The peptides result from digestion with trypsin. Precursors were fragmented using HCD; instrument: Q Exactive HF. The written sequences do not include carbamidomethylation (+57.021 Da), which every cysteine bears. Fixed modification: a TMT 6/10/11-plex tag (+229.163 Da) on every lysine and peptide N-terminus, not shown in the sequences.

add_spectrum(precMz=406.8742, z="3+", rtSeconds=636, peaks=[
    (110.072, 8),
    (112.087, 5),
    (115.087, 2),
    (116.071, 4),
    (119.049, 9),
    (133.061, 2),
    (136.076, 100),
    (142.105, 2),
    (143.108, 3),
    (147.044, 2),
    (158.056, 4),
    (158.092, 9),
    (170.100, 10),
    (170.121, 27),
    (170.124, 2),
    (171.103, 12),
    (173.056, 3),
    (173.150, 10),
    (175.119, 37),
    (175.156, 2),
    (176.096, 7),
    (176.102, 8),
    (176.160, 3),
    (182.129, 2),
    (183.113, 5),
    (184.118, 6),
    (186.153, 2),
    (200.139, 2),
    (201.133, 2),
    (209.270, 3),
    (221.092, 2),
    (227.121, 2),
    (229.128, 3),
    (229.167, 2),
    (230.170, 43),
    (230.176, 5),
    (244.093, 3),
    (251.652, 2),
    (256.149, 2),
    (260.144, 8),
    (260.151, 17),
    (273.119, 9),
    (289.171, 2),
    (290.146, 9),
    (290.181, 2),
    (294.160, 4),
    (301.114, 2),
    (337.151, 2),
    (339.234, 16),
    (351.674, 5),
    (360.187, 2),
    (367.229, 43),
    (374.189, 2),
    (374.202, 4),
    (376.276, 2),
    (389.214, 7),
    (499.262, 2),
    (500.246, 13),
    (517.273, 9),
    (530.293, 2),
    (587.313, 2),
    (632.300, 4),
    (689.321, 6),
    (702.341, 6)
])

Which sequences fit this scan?
HYGDQVDR (confident, 99%)

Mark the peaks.
y1 175.119
y2 290.146
y3 389.214
y4 517.273
y5 632.300
y6 689.321
b1 367.229
b1++ 184.118
b2 530.293
b3 587.313
b3++ 294.160
b4 702.341
b4++ 351.674
y1-NH3 158.092
y2-NH3 273.119
y4-H2O 499.262
y4-NH3 500.246
a1 339.234
GD internal 173.056
YG internal 221.092
DQ internal 244.093
GDQ internal 301.114
Imm-H 110.072
Imm-R-NH3 112.087
Imm-Y 136.076
whole tag 230.170